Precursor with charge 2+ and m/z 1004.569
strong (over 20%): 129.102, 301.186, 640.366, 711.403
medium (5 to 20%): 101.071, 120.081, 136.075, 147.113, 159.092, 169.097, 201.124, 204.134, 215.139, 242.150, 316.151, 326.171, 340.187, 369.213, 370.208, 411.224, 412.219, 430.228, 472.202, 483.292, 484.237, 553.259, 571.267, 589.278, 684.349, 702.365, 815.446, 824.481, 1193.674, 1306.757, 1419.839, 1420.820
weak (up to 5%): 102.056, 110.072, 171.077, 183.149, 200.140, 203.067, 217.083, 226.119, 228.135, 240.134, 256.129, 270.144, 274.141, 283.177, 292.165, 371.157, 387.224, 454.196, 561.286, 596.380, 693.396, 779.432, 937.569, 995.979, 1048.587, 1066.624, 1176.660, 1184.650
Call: SDLSSVILQQLIAPLEPGK
Confidence in the match: firm
Formula: C90H154N22O29
Calculated mass: 2007.1252 Da
Matched intensity: 78%
Cleavages seen: 13 of 18
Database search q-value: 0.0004
Neutral mass: 2007.123 Da
Residues the ladder does not order: S1-D2, S4-V6, P14-L15
Peaks accounted for:
147.113: y1
204.134: y2
301.186: y3
430.228: y4
640.366: y6
711.403: y7
824.481: y8
937.569: y9
1193.674: y11
1306.757: y12
1419.839: y13
203.067: b2
316.151: b3
589.278: b6
702.365: b7
815.446: b8
1184.650: b11
129.102: y1-H2O
283.177: y3-H2O
412.219: y4-H2O
693.396: y7-H2O
1048.587: y10-NH3
1176.660: y11-NH3
472.202: b5-H2O
571.267: b6-H2O
684.349: b7-H2O
561.286: a6
169.097: internal AP
201.124: internal LS
242.150: internal LQ
256.129: internal SSV-H2O
274.141: internal SSV
340.187: internal PLE
370.208: internal LQQ
387.224: internal LSSV
411.224: internal APLE
483.292: internal ILQQ
101.071: immonium Q
102.056: immonium E

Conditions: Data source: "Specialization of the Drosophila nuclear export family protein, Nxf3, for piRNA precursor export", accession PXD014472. The material is from Drosophila melanogaster. Ovaries from about 100 w1118 flies lysed in RIPA buffer, Nxf3 immunoprecipitated with an antibody on protein A/G magnetic beads, trypsin-digested on beads, analysed on a Q Exactive HF and searched with SequestHT in Proteome Discoverer 2.2. The sample: strain: w1118; material: ovary; genotype: wild type (control); time: 3-5 days old; treatment: Nxf3 immunoprecipitation; extract: anti-Nxf3 immunoprecipitate, on-bead trypsin digest. Proteins were proteolysed with trypsin. How were the spectra acquired? On Q Exactive HF, using HCD.